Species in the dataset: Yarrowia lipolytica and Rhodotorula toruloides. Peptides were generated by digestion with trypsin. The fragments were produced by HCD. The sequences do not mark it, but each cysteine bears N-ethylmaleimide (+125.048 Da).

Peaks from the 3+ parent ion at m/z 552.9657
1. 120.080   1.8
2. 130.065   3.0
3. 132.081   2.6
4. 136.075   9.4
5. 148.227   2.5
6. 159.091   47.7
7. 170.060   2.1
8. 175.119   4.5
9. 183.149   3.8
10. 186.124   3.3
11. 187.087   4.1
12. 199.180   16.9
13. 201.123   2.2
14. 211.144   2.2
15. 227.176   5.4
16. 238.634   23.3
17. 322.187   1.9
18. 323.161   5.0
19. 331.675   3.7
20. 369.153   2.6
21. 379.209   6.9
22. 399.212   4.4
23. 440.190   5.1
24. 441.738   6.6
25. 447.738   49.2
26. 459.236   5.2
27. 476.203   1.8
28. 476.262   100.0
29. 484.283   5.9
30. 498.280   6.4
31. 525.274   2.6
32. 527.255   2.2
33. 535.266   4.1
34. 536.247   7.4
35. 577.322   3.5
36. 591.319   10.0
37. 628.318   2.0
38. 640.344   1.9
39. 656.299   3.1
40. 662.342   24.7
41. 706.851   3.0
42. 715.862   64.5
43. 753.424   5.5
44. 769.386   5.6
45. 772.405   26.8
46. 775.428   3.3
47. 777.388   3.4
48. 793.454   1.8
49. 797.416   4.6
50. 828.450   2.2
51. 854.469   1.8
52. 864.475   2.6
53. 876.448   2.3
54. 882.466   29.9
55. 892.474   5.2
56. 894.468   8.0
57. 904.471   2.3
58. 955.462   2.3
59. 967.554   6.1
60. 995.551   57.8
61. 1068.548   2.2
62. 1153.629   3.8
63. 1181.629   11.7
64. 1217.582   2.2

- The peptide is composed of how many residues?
  The peptide has 14 residues.

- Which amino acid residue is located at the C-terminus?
  Arginine (R)

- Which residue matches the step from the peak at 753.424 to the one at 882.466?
  The gap comes to 129.042. The residue that fits is glutamate (E), residue mass 129.043.

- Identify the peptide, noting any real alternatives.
  LLGRPTDELWPGFR
Reliability: 99%

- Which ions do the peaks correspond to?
  imm. F (120.080); imm. W (159.091); y1 (175.119); a2 (199.180); b2 (227.176); y4^2 (238.634); y2 (322.187); y5-17^2 (323.161); y5^2 (331.675); y3 (379.209); b8^2 (441.738); y4-17 (459.236); y4 (476.262); b9^2 (498.280); b10^2 (591.319); y5 (662.342); y12-18^2 (706.851); y12^2 (715.862); b7 (753.424); y13^2 (772.405); y6 (775.428); a8 (854.469); b8 (882.466); y7 (904.471); a9 (967.554); b9 (995.551); a10 (1153.629); b10 (1181.629)

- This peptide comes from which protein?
  cyclin-dependent kinase (RHTO0S_06e02256g, A0A061AV61, Rhodotorula toruloides), residues 317 to 330; number of other genes with the same peptide: 2.

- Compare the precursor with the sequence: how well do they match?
  Taking 552.9667 as the calculated m/z, the error equals -1.9 ppm.

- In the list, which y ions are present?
  y1, y2, y3, y4, y5, y6, y7, y12 and y13.

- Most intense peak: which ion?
  It is y4 at m/z 476.262: the last 4 residues (PGFR), charge 1+.